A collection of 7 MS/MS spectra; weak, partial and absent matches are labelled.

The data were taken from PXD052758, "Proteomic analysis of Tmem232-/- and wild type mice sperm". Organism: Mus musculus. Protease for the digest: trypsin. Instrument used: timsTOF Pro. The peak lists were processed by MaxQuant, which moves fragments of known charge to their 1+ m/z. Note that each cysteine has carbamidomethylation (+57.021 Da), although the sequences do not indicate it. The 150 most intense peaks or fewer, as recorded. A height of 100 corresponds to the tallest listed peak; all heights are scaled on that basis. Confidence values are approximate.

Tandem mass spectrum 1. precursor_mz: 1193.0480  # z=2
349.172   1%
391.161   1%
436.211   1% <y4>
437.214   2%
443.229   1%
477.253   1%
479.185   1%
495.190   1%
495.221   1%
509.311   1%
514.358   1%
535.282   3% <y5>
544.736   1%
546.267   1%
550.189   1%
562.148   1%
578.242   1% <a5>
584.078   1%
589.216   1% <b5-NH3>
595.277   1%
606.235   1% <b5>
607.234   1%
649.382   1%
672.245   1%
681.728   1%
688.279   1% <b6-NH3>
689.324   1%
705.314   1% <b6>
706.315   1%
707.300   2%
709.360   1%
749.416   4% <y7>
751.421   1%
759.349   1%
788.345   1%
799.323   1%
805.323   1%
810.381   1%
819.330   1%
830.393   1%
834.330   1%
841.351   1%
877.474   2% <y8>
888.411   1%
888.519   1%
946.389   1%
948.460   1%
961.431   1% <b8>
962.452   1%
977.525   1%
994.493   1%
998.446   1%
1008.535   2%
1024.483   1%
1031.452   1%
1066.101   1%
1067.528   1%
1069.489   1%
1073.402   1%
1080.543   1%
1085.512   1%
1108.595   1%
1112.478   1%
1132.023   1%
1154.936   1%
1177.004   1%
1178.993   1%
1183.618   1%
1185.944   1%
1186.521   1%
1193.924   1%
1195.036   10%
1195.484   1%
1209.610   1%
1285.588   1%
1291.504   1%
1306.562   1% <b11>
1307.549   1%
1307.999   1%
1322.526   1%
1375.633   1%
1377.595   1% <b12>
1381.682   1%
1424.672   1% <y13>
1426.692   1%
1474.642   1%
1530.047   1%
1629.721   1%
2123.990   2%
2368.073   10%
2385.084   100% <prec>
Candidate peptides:
- MMSQQVQQSEEAMQTLVSSSR 60%
- something else 40%

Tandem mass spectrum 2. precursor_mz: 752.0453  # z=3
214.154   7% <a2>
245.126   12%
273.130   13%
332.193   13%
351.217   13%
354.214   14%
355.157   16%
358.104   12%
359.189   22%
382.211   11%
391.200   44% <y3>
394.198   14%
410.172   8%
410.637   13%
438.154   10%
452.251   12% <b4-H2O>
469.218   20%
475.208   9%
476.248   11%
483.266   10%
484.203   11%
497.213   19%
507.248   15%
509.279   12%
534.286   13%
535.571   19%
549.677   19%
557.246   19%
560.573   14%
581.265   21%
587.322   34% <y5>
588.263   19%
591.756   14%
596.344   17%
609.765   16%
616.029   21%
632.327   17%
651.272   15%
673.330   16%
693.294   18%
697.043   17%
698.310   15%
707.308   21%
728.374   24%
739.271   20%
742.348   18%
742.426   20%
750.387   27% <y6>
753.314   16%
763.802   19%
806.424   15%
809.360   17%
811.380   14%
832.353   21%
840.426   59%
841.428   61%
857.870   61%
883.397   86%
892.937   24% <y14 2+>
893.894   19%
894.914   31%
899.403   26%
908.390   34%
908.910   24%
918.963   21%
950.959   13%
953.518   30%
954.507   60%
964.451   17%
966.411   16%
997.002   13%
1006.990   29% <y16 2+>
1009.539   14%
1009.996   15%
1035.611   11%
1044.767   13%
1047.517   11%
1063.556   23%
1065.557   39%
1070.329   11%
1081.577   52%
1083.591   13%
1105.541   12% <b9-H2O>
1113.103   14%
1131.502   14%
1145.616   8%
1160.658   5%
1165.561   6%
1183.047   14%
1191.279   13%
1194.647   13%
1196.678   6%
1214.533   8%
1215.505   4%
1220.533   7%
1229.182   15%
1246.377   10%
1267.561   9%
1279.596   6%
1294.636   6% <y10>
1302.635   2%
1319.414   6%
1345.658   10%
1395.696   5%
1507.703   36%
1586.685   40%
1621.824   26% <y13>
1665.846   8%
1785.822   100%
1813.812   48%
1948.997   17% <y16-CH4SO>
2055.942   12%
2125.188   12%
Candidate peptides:
- LQLDYVDLYIMHYPVPM[+15.9949]K 90%
Cleavages seen: 7 of 17 | Species: Mus musculus | Residues whose order the peaks leave open: L1-Q2, L3-D4, V6-L8, Y9-H12, P14-V15, P16-K18

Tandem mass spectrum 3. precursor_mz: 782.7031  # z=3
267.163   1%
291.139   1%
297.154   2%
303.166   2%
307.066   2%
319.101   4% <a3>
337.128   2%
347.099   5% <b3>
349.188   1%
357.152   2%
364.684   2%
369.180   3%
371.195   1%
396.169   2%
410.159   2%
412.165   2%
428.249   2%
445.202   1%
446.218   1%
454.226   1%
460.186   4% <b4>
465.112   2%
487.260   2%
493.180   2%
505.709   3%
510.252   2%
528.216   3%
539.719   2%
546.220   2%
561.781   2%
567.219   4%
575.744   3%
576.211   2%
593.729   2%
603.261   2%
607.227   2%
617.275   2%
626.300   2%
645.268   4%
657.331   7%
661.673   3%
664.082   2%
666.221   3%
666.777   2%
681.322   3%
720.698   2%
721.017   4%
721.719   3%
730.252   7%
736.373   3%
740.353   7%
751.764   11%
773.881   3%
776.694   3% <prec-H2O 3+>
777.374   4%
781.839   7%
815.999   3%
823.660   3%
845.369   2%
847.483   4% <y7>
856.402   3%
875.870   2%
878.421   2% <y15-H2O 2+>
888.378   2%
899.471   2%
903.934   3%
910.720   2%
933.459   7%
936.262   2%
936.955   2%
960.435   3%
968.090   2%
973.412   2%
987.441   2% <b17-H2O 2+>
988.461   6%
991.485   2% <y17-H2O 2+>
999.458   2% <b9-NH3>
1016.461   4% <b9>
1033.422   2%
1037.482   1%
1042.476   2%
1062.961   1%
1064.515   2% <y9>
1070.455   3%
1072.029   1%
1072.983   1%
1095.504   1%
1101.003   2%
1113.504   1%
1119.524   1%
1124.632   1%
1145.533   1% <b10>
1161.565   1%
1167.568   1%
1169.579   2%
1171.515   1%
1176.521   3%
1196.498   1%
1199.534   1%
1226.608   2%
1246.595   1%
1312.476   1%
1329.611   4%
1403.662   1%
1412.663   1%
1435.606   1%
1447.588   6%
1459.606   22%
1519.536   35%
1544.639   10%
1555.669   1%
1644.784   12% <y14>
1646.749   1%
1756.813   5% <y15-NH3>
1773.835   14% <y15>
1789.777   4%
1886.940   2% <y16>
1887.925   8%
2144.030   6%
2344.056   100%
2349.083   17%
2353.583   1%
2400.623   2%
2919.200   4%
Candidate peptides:
- DACIIEKGEEHCGHLIEAHK 90%
Cleavages seen: 8 of 19 | Species: Mus musculus | Residues whose order the peaks leave open: D1-C3, K7-E9, C12-G13, H14-K20

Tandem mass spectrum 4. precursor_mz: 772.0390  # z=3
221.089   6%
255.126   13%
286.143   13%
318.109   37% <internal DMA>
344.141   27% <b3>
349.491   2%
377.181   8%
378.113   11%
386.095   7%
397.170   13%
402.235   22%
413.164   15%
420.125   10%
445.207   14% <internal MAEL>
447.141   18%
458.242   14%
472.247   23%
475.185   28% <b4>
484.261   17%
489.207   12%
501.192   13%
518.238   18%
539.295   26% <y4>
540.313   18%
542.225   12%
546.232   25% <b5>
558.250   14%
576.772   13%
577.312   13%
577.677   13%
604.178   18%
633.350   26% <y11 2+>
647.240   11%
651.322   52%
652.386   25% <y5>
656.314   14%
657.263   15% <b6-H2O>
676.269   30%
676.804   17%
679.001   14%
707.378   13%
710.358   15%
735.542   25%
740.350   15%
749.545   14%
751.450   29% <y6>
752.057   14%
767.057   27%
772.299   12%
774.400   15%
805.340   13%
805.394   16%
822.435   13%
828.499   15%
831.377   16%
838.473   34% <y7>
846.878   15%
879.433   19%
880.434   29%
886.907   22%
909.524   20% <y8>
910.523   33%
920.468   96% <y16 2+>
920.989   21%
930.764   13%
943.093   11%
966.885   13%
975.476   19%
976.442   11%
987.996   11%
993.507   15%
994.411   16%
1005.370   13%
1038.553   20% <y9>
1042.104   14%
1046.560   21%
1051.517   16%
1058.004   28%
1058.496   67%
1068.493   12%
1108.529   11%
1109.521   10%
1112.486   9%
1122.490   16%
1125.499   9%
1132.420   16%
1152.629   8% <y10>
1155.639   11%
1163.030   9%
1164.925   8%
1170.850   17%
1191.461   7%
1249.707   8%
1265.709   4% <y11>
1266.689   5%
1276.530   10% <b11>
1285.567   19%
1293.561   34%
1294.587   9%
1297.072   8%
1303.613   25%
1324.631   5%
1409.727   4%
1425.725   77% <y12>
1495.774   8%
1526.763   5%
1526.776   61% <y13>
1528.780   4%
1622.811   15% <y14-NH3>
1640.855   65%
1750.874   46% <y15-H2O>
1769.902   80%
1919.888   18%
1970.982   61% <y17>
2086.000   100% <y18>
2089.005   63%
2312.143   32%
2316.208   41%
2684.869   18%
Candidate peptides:
- VEDMAELTCLNEASVLHNLR 99%
Cleavages seen: 14 of 19 | Species: Mus musculus | Residues whose order the peaks leave open: V1-E2, E6-L7, H17-R20

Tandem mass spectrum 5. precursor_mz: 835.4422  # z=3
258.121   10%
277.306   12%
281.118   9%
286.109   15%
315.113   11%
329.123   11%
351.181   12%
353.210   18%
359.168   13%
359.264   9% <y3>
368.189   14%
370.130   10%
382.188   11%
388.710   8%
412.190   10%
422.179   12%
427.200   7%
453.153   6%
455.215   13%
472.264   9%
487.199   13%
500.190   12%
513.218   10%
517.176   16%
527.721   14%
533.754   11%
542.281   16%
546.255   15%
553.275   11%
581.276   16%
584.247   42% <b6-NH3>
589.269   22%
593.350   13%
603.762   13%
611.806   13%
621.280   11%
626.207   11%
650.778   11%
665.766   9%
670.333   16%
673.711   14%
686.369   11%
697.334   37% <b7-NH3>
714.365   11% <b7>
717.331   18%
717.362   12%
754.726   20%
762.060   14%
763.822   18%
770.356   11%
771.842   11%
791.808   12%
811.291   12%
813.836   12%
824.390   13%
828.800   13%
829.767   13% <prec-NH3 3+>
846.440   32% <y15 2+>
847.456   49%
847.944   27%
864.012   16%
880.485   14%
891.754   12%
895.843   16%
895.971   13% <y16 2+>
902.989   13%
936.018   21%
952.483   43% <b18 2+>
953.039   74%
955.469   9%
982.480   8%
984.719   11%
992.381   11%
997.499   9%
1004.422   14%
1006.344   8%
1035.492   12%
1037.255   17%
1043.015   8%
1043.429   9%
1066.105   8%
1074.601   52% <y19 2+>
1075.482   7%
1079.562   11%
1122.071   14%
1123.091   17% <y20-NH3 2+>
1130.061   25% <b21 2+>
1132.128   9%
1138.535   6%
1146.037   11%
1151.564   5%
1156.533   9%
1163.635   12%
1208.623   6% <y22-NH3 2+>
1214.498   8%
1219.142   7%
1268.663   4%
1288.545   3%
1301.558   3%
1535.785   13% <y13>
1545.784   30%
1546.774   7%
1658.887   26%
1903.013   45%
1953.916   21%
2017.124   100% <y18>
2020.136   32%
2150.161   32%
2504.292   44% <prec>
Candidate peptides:
- AGNNMLLVGVHGPRTPCEEILVK 90%
Cleavages seen: 8 of 22 | Species: Mus musculus | Residues whose order the peaks leave open: A1-N4, G9-V10, H11-E18, E19-I20, V22-K23

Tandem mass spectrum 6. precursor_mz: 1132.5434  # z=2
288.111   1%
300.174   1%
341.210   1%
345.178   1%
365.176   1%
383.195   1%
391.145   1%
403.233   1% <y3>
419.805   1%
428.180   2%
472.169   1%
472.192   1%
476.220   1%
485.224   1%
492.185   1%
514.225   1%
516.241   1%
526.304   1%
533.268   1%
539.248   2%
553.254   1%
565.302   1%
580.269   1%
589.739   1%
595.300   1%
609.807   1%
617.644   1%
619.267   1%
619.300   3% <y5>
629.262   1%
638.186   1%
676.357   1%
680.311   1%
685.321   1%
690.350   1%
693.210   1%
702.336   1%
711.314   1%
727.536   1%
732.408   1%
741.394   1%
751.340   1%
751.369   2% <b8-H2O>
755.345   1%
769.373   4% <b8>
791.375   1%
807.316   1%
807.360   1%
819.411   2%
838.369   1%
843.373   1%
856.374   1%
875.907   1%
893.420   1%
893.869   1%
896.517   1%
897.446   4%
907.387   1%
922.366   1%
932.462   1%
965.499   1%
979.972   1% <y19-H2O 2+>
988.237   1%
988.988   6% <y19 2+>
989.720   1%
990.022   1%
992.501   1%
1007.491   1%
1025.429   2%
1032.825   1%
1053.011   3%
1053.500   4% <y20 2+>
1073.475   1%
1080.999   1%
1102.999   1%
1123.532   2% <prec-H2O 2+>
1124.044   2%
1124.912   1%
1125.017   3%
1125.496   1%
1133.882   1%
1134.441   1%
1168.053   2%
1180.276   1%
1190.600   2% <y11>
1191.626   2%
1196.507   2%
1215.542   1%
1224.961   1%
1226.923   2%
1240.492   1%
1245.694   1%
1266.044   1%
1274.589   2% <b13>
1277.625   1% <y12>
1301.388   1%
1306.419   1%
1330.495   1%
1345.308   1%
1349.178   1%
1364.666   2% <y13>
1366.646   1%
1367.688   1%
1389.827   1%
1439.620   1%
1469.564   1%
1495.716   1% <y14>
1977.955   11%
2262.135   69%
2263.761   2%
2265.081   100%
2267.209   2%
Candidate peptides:
- SAEPSPTVMSSSLGSNLSELDR 90%
Cleavages seen: 9 of 21 | Species: Mus musculus | Residues whose order the peaks leave open: S1-A2, P4-V8, S12-L13, G14-L17, S18-E19, L20-R22

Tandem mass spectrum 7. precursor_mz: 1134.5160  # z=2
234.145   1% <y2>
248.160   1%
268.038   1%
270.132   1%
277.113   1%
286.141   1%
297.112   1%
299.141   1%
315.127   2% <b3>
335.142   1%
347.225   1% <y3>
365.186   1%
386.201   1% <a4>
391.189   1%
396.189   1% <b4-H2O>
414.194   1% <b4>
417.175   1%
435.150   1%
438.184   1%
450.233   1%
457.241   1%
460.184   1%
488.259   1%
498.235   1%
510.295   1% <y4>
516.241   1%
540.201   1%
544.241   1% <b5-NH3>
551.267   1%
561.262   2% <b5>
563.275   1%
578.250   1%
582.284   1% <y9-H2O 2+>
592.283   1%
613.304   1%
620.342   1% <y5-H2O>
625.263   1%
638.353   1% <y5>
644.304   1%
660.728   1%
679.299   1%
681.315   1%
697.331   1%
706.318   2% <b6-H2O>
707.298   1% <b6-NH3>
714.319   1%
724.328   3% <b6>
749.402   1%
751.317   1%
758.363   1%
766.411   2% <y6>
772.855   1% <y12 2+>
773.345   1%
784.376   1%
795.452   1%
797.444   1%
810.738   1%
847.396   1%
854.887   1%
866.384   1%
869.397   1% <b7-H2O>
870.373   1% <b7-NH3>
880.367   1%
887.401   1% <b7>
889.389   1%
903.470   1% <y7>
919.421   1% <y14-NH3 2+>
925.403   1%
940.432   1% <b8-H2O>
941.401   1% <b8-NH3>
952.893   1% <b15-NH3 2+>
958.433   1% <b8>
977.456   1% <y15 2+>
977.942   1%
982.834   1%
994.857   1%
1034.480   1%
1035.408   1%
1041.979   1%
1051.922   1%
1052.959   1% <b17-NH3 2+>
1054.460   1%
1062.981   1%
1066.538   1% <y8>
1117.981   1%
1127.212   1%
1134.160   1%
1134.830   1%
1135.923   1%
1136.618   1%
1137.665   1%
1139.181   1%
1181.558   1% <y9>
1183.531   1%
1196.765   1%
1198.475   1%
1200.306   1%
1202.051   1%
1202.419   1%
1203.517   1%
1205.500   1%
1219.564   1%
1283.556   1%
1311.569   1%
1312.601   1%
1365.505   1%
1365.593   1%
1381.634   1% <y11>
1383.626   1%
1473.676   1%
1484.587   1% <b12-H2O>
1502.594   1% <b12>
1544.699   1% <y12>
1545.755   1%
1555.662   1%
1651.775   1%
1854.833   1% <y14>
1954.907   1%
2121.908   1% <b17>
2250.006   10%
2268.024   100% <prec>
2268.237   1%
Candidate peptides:
- EGQVFYYAEDYHQQYLSK 90%
Cleavages seen: 15 of 17 | Species: Mus musculus | Residues whose order the peaks leave open: E1-Q3